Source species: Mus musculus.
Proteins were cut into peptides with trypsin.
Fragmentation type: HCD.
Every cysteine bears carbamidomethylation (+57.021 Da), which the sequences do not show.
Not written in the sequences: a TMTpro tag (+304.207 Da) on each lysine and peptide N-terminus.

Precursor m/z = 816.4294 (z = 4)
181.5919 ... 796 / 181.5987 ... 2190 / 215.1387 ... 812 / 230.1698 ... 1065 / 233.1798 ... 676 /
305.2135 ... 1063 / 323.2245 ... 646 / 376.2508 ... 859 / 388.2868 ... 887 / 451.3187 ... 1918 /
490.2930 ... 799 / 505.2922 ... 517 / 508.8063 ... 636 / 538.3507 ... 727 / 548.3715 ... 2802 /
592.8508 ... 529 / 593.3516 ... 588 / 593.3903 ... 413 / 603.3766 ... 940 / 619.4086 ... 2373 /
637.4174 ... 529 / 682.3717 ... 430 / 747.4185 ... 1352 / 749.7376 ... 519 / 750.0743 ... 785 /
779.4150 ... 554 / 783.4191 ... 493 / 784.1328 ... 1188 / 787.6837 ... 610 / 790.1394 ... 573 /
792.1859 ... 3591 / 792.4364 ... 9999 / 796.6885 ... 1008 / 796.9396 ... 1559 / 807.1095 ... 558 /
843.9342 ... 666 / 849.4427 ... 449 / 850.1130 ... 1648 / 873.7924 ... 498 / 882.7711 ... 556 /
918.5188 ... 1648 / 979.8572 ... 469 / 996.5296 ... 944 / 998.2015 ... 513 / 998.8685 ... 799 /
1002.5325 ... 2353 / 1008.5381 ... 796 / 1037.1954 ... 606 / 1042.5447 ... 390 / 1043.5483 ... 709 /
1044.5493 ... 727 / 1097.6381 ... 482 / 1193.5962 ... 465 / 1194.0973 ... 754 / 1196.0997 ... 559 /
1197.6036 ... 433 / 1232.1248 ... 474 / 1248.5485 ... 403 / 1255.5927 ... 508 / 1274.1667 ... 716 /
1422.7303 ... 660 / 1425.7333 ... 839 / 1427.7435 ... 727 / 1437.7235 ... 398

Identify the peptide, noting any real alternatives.
AELELRVS(+79.97)ENEEEKPSDAPK [99%]

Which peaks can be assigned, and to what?
451.3187 [y1] | 548.3715 [y2] | 619.4086 [y3] | 918.5188 [y6] | 376.2508 [b1] | 505.2922 [b2] | 747.4185 [b4] | 508.8063 [b6^2+] | 1193.5962 [y15-NH3^2+] | 1274.1667 [y17-H3PO4^2+] | 592.8508 [b8-H3PO4^2+] | 305.2135 [cleaved tag] | 593.3516 [b8-H3PO4^2+ isotope] | 1194.0973 [y15-NH3^2+ isotope]

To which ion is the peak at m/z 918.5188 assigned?
Assignment for m/z 918.5188: y6, i.e. the last 6 residues (PSDAPK), charge 1+.

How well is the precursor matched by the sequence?
The error is -2.0 ppm relative to the theoretical m/z of 816.4311.

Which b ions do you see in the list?
b1, b2, b4 and b6.